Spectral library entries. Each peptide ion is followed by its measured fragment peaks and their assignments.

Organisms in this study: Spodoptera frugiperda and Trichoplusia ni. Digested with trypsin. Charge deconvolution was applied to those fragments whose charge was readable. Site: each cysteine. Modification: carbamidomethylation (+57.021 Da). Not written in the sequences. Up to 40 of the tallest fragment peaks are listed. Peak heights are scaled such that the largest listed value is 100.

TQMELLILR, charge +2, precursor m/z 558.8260
110.072  14
115.087  3
119.082  62
120.081  16
129.102  11
130.086  6
136.076  10
147.113  10
158.092  4 <y1-NH3+>
159.077  7
167.082  4
175.119  32 <y1+>
178.050  5
195.076  27
199.181  6 <internal LL-CO>
201.066  4
201.123  7
202.118  5 <a2+>
212.103  7 <b2-H2O+>
213.087  4 <b2-NH3+>
227.175  8 <internal LL>
230.114  54 <b2+>
243.134  4 <internal EL>
261.090  7 <internal ME>
271.176  8 <y2-NH3+>
285.134  3
288.203  11 <y2+>
356.218  4 <internal ELL>
374.173  15 <internal MEL>
384.260  4 <y3-NH3+>
401.287  14 <y3+>
487.258  9 <internal MELL>
514.372  22 <y4+>
611.333  4
627.455  33 <y5+>
738.485  5 <y6-H2O+>
756.498  36 <y6+>
887.537  100 <y7+>
997.587  10 <y8-H2O+>
998.571  13 <y8-NH3+>
How sure: 0.99

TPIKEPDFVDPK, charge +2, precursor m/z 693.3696
129.103  16 <y1-H2O+>
147.113  11 <y1+>
171.113  12 <a2+>
178.234  5
183.149  5
199.108  14 <b2+>
226.155  12 <y2-H2O+>
242.186  4 <internal IK>
244.166  100 <y2+>
312.193  10 <b3+>
339.238  3 <internal PIK>
359.194  5 <y3+>
440.287  7 <b4+>
459.222  2 <internal PDFV>
468.285  4 <internal PIKE>
471.186  3
525.304  3
537.774  3 <y9++>
551.319  10 <b5-H2O+>
569.329  23 <b5+>
574.252  13 <internal PDFVD>
605.330  7 <y5+>
703.297  5
817.412  32 <y7+>
831.388  22
857.418  2
928.455  11
944.474  6
946.454  21 <y8+>
1041.537  8
1057.492  2
1074.543  24 <y9+>
1124.570  7 <b10-H2O+>
1142.573  50 <b10+>
1187.620  8 <y10+>
1188.637  4
1284.694  7 <y11+>
1341.704  5
1367.724  7
1385.729  49 <p+>
How sure: 0.99